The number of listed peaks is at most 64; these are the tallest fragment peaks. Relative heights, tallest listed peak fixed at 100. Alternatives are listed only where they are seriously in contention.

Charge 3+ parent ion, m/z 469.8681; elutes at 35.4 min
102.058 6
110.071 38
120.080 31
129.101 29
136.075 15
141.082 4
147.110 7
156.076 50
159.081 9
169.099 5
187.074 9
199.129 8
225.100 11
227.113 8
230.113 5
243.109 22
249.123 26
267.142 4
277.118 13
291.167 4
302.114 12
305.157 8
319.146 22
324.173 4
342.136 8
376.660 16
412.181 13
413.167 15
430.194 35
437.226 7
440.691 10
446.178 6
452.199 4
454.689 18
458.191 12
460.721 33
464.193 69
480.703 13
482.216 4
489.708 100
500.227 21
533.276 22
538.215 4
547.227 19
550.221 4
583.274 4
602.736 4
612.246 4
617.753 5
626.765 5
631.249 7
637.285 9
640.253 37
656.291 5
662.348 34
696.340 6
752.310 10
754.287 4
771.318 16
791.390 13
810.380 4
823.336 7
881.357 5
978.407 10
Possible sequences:
  KGEDPEDHAWSH | 99%
Modifications: none
Calculated monoisotopic mass: 1406.5851 Da
Explained intensity: 61%
Bonds covered: 9 of 11
Peak identities: y1 = 156.08, y2 = 243.11, y4 = 500.23, y5 = 637.29, y5 2+ = 319.15, y6 = 752.31, y6 2+ = 376.66, y7 = 881.36, y8 = 978.41, y8 2+ = 489.71, y9 2+ = 547.23, y11 2+ = 640.25, b4 = 430.19, b6 = 656.29, b7 = 771.32, b8 2+ = 454.69, b11 2+ = 626.77, y2-H2O = 225.10, y4-H2O = 482.22, y8-H2O 2+ = 480.70, y9-H2O 2+ = 538.22, y10-H2O 2+ = 602.74, y11-H2O 2+ = 631.25, b2-NH3 = 169.10, b4-H2O = 412.18, b4-NH3 = 413.17, b7-NH3 = 754.29, b8-NH3 2+ = 446.18, prec-NH3 3+ = 464.19, immonium H = 110.07

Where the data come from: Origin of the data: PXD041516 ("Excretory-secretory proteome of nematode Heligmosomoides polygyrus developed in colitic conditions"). The biological source of the sample is Heligmosomoides polygyrus bakeri. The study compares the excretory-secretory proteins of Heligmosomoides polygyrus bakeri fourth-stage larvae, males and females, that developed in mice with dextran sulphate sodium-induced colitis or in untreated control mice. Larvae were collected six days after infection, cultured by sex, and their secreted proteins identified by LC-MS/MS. Experimental condition: material: excretory-secretory products; time: L4 stage (6 days post infection). Peptides were produced with trypsin as the protease. Spectra were acquired on LTQ Orbitrap Elite.